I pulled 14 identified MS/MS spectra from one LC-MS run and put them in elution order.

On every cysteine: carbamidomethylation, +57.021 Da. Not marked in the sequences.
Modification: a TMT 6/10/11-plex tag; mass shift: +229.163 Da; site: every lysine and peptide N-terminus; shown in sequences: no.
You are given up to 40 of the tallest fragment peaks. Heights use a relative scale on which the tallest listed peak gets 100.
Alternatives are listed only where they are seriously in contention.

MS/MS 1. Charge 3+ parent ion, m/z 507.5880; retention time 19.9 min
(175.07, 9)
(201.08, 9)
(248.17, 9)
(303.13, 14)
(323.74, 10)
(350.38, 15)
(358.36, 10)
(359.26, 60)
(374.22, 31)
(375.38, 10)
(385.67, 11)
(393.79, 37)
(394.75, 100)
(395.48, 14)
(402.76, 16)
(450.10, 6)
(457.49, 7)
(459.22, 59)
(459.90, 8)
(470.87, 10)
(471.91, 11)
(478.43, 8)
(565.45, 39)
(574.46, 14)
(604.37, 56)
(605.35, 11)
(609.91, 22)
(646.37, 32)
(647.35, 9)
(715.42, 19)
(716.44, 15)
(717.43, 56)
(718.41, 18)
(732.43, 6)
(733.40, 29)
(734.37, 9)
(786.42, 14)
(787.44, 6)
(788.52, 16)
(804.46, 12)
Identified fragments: 175.07: y1; 303.13: y2; 374.22: y3; 604.37: y5; 733.40: y6; 804.46: y7; 402.76: y7^2+; 646.37: b6; 717.43: b7; 359.26: b7^2+; 788.52: b8; 394.75: b8^2+; 459.22: b9^2+; 574.46: b11^2+; 609.91: b12^2+; 715.42: y6-H2O; 786.42: y7-H2O; 393.79: y7-H2O^2+; 350.38: b7-H2O^2+; 565.45: b11-H2O^2+; 375.38: y3 isotope; 605.35: y5 isotope; 647.35: b6 isotope; 718.41: b7 isotope; 734.37: y6 isotope
Potential peptides:
- ASSGGGAAETEAQR: 0.99
PTMs: only the fixed ones; Calculated monoisotopic mass: 1519.7430 Da; Share of listed intensity explained: 84%; Bonds covered: 7 of 13

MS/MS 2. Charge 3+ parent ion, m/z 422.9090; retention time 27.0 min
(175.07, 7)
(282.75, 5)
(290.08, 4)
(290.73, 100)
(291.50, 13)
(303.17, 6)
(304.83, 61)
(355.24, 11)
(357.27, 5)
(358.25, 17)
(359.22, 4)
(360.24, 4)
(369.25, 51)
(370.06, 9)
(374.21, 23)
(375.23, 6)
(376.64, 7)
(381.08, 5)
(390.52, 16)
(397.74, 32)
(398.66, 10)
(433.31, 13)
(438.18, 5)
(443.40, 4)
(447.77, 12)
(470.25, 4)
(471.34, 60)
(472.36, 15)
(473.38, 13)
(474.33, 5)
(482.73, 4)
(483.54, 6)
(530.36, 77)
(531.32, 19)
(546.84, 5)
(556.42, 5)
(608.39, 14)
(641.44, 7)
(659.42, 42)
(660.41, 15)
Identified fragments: 175.07: y1; 303.17: y2; 374.21: y3; 530.36: y5; 659.42: y6; 358.25: b1; 471.34: b2; 608.39: b3; 304.83: b3^2+; 369.25: b4^2+; 397.74: b5^2+; 482.73: b7^2+; 546.84: b8^2+; 357.27: y3-NH3; 360.24: b4-H2O^2+; 443.40: a2; 359.22: b1 isotope; 375.23: y3 isotope; 472.36: b2 isotope; 531.32: y5 isotope; 660.41: y6 isotope
Potential peptides:
- QLHEGVAQR: 0.99
PTMs: only the fixed ones; Calculated monoisotopic mass: 1265.7043 Da; Share of listed intensity explained: 65%; Bonds covered: 8 of 8

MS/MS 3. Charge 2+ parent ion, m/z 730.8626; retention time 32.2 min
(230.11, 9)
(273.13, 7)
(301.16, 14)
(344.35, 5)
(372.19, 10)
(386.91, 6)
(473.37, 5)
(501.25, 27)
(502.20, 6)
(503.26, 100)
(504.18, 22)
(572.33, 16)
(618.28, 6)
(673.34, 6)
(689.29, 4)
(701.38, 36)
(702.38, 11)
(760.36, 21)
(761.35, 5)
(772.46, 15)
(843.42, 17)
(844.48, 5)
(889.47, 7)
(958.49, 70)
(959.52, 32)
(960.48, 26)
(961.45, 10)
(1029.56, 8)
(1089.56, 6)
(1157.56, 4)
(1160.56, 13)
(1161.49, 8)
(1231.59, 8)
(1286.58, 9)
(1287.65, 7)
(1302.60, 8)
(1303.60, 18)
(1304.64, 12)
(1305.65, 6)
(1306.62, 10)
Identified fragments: 503.26: y4; 618.28: y5; 689.29: y6; 760.36: y7; 889.47: y8; 960.48: y9; 1089.56: y10; 1160.56: y11; 301.16: b1; 372.19: b2; 501.25: b3; 572.33: b4; 701.38: b5; 772.46: b6; 843.42: b7; 958.49: b8; 1029.56: b9; 1157.56: b10; 1286.58: b11; 273.13: a1; 344.35: a2; 473.37: a3; 673.34: a5; 502.20: b3 isotope; 504.18: y4 isotope; 702.38: b5 isotope; 761.35: y7 isotope; 844.48: b7 isotope; 959.52: b8 isotope; 961.45: y9 isotope; 1161.49: y11 isotope; 1287.65: b11 isotope
Potential peptides:
- AAEAEAADAQER: 0.99
PTMs: only the fixed ones; Calculated monoisotopic mass: 1459.7106 Da; Share of listed intensity explained: 88%; Bonds covered: 11 of 11

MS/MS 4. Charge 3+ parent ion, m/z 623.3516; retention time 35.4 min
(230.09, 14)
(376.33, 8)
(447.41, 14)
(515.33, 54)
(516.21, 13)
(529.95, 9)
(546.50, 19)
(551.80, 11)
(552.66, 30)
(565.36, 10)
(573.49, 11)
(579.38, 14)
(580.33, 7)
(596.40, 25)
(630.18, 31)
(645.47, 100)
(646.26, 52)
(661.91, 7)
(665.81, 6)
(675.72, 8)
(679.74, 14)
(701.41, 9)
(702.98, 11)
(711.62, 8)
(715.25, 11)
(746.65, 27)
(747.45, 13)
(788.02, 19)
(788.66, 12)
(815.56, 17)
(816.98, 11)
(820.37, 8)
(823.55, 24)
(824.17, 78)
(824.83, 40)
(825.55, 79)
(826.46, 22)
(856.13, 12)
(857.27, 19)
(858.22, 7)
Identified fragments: 376.33: y1; 447.41: y2; 546.50: y3; 675.72: y4; 552.66: y6^2+; 645.47: y8^2+; 579.38: b3; 661.91: b8^2+; 711.62: b9^2+; 746.65: y5 or y10^2+
Potential peptides:
- M[+15.9949]SDGEKAEVAK: 0.99
PTMs: oxidation on M1; Calculated monoisotopic mass: 1867.0329 Da; Share of listed intensity explained: 26%; Bonds covered: 6 of 10

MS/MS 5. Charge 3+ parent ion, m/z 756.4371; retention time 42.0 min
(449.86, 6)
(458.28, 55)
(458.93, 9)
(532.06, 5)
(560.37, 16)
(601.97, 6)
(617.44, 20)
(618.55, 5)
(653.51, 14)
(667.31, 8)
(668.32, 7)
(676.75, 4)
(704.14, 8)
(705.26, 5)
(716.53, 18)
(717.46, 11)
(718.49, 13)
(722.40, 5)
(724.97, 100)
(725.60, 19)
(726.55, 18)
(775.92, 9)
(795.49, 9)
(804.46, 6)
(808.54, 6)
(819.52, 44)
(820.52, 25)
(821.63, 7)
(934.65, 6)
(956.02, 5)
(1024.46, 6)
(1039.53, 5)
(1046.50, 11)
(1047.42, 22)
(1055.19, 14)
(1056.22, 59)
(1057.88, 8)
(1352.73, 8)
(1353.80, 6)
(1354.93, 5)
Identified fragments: 560.37: y3; 617.44: y4; 718.49: y5; 819.52: y6; 934.65: y7; 1352.73: y11; 676.75: y11^2+; 458.28: b4^2+; 532.06: b5^2+; 667.31: b8^2+; 724.97: b9^2+; 775.92: b10^2+; 601.97: b7-H2O^2+; 618.55: y4 isotope; 820.52: y6 isotope; 1353.80: y11 isotope
Potential peptides:
- RGKDFGTLDTTGPSK: 0.99
PTMs: only the fixed ones; Calculated monoisotopic mass: 2266.2890 Da; Share of listed intensity explained: 54%; Bonds covered: 7 of 14

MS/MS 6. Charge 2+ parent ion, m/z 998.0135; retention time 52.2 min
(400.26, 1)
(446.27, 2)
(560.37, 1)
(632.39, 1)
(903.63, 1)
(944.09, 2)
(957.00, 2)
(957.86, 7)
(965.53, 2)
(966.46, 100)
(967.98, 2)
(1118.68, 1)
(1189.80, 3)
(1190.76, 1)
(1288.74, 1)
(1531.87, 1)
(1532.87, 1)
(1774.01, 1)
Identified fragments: 446.27: y4; 632.39: y6; 1189.80: y12; 560.37: b3; 1531.87: b13-H2O; 1190.76: y12 isotope
Potential peptides:
- AVCM[+15.9949]VANTTAVGEALSR: 0.90
PTMs: oxidation on M4; Calculated monoisotopic mass: 1994.0128 Da; Share of listed intensity explained: 7%; Bonds covered: 4 of 16

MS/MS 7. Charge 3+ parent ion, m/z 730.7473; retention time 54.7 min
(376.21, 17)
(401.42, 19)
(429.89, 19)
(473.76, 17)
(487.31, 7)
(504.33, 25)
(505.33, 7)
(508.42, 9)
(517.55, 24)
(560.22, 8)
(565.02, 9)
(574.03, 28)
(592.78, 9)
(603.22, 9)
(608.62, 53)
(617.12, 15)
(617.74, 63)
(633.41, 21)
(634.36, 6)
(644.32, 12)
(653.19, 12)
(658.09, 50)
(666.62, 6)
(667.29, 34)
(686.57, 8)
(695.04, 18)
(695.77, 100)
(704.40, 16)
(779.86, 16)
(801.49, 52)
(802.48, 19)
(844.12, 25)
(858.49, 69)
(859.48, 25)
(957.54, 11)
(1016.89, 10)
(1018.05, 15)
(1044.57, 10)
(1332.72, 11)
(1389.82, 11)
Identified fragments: 376.21: y1; 504.33: y2; 633.41: y3; 801.49: y5; 401.42: y5^2+; 858.49: y6; 429.89: y6^2+; 957.54: y7; 1044.57: y8; 473.76: b6^2+; 517.55: b7^2+; 574.03: b8^2+; 617.74: b9^2+; 1332.72: b10; 667.29: b10^2+; 1389.82: b11; 695.77: b11^2+; 779.86: b13^2+; 844.12: b14^2+; 487.31: y2-NH3; 565.02: b8-H2O^2+; 608.62: b9-H2O^2+; 658.09: b10-H2O^2+; 704.40: y4 or b4; 505.33: y2 isotope; 634.36: y3 isotope; 802.48: y5 isotope; 859.48: y6 isotope
Potential peptides:
- RGFNIESLSVGPAEQK: 0.99
PTMs: only the fixed ones; Calculated monoisotopic mass: 2189.2210 Da; Share of listed intensity explained: 85%; Bonds covered: 9 of 15

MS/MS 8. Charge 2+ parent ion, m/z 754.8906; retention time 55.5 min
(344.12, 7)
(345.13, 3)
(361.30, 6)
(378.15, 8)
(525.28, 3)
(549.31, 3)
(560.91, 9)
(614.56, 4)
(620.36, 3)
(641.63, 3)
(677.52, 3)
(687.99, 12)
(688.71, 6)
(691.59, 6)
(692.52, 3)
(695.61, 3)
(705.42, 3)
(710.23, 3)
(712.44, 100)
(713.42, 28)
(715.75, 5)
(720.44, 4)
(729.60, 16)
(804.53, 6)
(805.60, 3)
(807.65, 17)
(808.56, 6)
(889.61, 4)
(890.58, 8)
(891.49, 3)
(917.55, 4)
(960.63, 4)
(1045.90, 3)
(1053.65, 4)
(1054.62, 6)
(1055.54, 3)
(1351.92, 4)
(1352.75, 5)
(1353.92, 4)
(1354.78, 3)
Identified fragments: 705.42: y5; 960.63: y8; 549.31: b3; 620.36: b4; 691.59: b5; 804.53: b6; 917.55: b7; 692.52: b5 isotope; 805.60: b6 isotope
Potential peptides:
- STMAALLCEQR: 0.90
PTMs: only the fixed ones; Calculated monoisotopic mass: 1507.7690 Da; Share of listed intensity explained: 11%; Bonds covered: 5 of 10

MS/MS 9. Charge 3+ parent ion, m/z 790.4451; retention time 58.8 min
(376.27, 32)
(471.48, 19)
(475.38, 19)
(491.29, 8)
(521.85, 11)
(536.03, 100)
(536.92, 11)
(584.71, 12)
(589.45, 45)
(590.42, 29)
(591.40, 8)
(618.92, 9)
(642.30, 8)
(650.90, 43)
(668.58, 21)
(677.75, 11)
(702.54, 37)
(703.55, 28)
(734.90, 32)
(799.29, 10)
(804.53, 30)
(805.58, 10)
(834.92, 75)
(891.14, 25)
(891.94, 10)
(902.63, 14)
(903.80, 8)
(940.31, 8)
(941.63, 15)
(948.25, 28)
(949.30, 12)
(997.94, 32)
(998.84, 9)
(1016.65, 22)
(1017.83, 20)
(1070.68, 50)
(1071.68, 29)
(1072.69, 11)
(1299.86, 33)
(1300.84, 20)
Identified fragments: 376.27: y1; 475.38: y2; 589.45: y3; 702.54: y4; 902.63: y6; 1016.65: y7; 1299.86: y10; 940.31: y15^2+; 491.29: b2; 804.53: b5; 941.63: b6; 471.48: b6^2+; 1070.68: b7; 536.03: b7^2+; 584.71: b8^2+; 677.75: b10^2+; 799.29: b12^2+; 834.92: b13^2+; 948.25: b15^2+; 997.94: b16^2+; 618.92: b9-H2O^2+; 668.58: b10-H2O^2+; 805.58: b5 isotope; 903.80: y6 isotope; 1071.68: b7 isotope; 1300.84: y10 isotope
Potential peptides:
- FNVLTHEPSVNEALNVK: 0.99
PTMs: only the fixed ones; Calculated monoisotopic mass: 2368.3156 Da; Share of listed intensity explained: 73%; Bonds covered: 12 of 16

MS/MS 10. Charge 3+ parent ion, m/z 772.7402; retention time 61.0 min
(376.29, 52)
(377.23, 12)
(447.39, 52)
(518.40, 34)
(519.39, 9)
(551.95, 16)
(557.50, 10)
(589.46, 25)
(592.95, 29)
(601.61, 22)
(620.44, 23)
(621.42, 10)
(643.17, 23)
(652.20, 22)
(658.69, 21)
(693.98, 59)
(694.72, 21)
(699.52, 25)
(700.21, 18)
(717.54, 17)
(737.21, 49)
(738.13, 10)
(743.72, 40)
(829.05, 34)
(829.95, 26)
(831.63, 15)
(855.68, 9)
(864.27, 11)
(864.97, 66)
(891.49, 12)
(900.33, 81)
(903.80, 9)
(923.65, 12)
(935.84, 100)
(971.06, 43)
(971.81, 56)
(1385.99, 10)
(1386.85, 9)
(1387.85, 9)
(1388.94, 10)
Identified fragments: 376.29: y1; 447.39: y2; 518.40: y3; 589.46: y4; 717.54: y6; 831.63: y7; 557.50: b8^2+; 592.95: b9^2+; 658.69: b10^2+; 693.98: b11^2+; 743.72: b12^2+; 900.33: b16^2+; 935.84: b17^2+; 971.06: b18^2+; 699.52: y6-H2O; 855.68: b15-H2O^2+; 377.23: y1 isotope; 519.39: y3 isotope
Potential peptides:
- SQSEAFAYAMAVNGAAAAK: 0.90
PTMs: only the fixed ones; Calculated monoisotopic mass: 2315.1986 Da; Share of listed intensity explained: 57%; Bonds covered: 10 of 18

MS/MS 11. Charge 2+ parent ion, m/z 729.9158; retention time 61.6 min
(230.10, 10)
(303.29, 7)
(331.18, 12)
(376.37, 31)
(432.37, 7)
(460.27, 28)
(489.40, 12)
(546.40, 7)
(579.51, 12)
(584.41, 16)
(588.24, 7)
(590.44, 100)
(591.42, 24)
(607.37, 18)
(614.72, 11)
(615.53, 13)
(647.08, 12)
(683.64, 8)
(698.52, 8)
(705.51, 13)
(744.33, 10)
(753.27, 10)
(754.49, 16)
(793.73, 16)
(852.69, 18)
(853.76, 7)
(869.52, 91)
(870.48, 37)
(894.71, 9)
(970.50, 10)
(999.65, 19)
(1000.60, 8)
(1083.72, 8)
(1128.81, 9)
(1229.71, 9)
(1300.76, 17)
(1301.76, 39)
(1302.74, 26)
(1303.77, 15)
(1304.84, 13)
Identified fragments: 376.37: y1; 489.40: y2; 590.44: y3; 705.51: y4; 852.69: y5; 999.65: y6; 1128.81: y7; 331.18: b1; 460.27: b2; 607.37: b3; 754.49: b4; 869.52: b5; 970.50: b6; 1083.72: b7; 303.29: a1; 432.37: a2; 579.51: a3; 591.42: y3 isotope; 853.76: y5 isotope; 870.48: b5 isotope; 1000.60: y6 isotope
Potential peptides:
- TEFFDTLK: 0.99
PTMs: only the fixed ones; Calculated monoisotopic mass: 1457.8172 Da; Share of listed intensity explained: 66%; Bonds covered: 7 of 7

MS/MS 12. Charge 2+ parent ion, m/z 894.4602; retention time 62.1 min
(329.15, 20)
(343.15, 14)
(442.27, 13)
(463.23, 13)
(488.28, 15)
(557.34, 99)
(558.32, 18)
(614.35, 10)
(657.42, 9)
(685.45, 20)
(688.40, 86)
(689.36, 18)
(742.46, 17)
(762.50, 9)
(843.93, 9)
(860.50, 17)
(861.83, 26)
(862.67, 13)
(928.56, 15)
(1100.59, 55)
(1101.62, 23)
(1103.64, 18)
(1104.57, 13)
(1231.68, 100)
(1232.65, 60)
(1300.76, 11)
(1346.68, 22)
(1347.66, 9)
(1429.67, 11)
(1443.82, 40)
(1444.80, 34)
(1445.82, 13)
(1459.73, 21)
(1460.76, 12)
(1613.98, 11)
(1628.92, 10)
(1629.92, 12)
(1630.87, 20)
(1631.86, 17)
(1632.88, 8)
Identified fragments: 488.28: y4; 688.40: y6; 860.50: y8; 1103.64: y10; 1231.68: y12; 1346.68: y13; 1459.73: y14; 329.15: b1; 442.27: b2; 557.34: b3; 614.35: b4; 685.45: b5; 742.46: b6; 928.56: b7; 1100.59: b9; 1300.76: b11; 1429.67: b12; 1613.98: b14; 657.42: a5; 558.32: b3 isotope; 689.36: y6 isotope; 1101.62: b9 isotope; 1104.57: y10 isotope; 1232.65: y12 isotope; 1347.66: y13 isotope; 1460.76: y14 isotope
Potential peptides:
- VLDGAGWGDAEELAR: 0.99
PTMs: only the fixed ones; Calculated monoisotopic mass: 1786.9053 Da; Share of listed intensity explained: 75%; Bonds covered: 11 of 14

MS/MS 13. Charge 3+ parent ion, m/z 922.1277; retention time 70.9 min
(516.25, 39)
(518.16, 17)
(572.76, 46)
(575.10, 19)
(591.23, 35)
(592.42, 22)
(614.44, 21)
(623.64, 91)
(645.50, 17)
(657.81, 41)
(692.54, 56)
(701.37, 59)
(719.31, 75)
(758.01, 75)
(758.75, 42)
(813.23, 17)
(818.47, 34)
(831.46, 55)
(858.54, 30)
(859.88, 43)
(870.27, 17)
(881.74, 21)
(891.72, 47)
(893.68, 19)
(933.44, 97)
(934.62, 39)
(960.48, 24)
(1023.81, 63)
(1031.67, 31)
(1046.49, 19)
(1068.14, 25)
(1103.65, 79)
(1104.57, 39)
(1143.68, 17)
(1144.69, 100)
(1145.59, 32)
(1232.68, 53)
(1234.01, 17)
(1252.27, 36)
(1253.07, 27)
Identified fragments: 591.23: y5; 719.31: y6; 818.47: y7; 933.44: y8; 1046.49: y9; 1103.65: y10; 1232.68: y11; 645.50: b5; 960.48: b8; 1031.67: b9; 1144.69: b10; 859.88: b16^2+; 1023.81: b19^2+; 1252.27: b23^2+; 858.54: y16-H2O^2+; 758.01: b14-H2O^2+; 831.46: b7 or b15^2+; 934.62: y8 isotope; 1104.57: y10 isotope; 1145.59: b10 isotope
Potential peptides:
- ADTAGSVEAITSSLEGLDVQDDVSR: 0.99
PTMs: only the fixed ones; Calculated monoisotopic mass: 2763.3613 Da; Share of listed intensity explained: 60%; Bonds covered: 12 of 24

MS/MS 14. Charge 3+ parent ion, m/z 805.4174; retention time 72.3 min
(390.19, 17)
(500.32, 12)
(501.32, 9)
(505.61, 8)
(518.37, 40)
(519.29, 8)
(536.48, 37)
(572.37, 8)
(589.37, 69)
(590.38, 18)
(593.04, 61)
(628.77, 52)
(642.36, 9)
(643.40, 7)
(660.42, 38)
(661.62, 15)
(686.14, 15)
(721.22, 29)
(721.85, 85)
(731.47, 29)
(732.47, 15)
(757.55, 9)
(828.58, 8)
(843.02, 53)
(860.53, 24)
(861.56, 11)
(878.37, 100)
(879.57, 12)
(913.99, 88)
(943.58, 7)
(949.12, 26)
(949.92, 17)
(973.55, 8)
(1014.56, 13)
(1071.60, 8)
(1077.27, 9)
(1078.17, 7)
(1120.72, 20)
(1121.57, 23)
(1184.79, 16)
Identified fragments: 390.19: y3; 518.37: y4; 589.37: y5; 660.42: y6; 731.47: y7; 860.53: y8; 973.55: y9; 757.55: b5; 828.58: b6; 1014.56: b8; 1071.60: b9; 536.48: b9^2+; 1184.79: b10; 593.04: b10^2+; 628.77: b11^2+; 686.14: b12^2+; 721.85: b13^2+; 878.37: b16^2+; 949.12: b18^2+; 1077.27: b20^2+; 1120.72: b21^2+; 500.32: y4-H2O; 572.37: y5-NH3; 642.36: y6-H2O; 519.29: y4 isotope; 590.38: y5 isotope; 732.47: y7 isotope; 861.56: y8 isotope
Potential peptides:
- ADIVEADAGLADALEAAAQQSR: 0.99
PTMs: only the fixed ones; Calculated monoisotopic mass: 2413.2288 Da; Share of listed intensity explained: 74%; Bonds covered: 16 of 21

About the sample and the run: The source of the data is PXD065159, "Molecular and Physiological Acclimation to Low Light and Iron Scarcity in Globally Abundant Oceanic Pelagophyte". In terms of species, the sample is from Pelagomonas calceolata. The study examines how the marine pelagophyte Pelagomonas calceolata acclimates to combined iron and light limitation. Cultures grown at high or low light and iron replete, deplete, or iron-resupplied were sampled at day and night for TMT-labelled proteomics, pooled into five TMT 10-plex sets with internal reference channels and fractionated by high-pH chromatography. Sample details: strain: CCMP1756; material: cells; medium: Aquil synthetic seawater; mixed conditions: iron replete, deplete and resupply at high and low light, day and night, plus pooled reference; fraction: 4. The peptides result from digestion with trypsin. Data were collected with CID fragmentation on LTQ Orbitrap Velos. Fragment tolerance: 0.5 m/z.